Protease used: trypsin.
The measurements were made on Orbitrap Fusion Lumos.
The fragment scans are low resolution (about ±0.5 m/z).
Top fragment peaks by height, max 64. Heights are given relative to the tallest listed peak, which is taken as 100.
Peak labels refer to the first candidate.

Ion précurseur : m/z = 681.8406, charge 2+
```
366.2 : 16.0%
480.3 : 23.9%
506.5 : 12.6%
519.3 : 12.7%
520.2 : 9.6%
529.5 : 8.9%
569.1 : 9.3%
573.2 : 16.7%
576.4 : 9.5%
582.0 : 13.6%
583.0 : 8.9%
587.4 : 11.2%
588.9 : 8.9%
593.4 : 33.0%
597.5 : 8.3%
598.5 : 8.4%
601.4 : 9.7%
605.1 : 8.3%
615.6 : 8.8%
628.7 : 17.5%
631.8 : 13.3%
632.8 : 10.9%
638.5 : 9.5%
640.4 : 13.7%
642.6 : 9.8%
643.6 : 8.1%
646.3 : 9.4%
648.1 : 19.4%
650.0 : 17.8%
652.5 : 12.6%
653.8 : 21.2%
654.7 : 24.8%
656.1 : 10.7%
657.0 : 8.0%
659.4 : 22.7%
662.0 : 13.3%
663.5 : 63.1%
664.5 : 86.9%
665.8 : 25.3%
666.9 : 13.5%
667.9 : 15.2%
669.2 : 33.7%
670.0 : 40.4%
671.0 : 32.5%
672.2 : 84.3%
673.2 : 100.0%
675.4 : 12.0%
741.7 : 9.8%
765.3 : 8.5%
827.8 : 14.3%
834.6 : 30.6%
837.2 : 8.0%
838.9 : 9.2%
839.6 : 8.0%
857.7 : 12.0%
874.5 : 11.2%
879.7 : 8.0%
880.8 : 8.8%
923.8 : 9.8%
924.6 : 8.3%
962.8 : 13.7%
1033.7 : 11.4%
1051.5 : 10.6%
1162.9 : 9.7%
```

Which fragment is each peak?
- 506.5: y4
- 593.4: y5 +S
- 834.6: y7 +QL
- 962.8: y8 +Q
- 1033.7: y9 +A
- 582.0: y10^2+ +E
- 638.5: y11^2+ +L
- 529.5: b5
- 857.7: b8 +QLS
- 576.4: y5-17
- 640.4: b6-17
- 839.6: b8-18
- 673.2: p-18^2+

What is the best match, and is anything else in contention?
SLEAQQLSTEEK, 0.99

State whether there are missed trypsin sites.
The peptide contains none.

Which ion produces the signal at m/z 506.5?
The peak at m/z 506.5 is assigned to y4, which represents the last 4 residues (TEEK), charge 1+.

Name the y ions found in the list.
y4, y5, y7, y8, y9, y10 and y11.

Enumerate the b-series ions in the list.
b5 and b8.